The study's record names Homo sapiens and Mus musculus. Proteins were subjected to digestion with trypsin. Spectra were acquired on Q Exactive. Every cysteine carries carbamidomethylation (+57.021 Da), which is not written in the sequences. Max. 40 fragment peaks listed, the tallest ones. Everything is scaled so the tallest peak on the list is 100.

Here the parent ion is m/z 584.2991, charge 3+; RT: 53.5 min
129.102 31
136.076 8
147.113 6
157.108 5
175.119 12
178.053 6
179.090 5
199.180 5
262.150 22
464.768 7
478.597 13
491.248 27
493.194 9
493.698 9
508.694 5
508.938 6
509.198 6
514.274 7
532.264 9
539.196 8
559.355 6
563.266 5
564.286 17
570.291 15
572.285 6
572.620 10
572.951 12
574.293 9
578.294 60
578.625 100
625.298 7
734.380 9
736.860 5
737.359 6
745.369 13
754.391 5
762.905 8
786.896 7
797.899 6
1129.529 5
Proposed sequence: VRQLERENAELESR and a sodium ion in place of a proton (+21.982 Da), position not fixed by the fragments
Assignment confidence: tentative
Neutral mass: 1749.875 Da
Fragment ions: 157.11 [y(1)-H2O], 175.12 [y(1)], 262.15 [y(2)], 563.27 [y(9)++], 578.29 [precursor-H2O+++], 578.63 [precursor-NH3+++], 736.86 [b(12)-NH3++], 737.36 [b(12)-NH3++ 13C], 745.37 [b(12)++]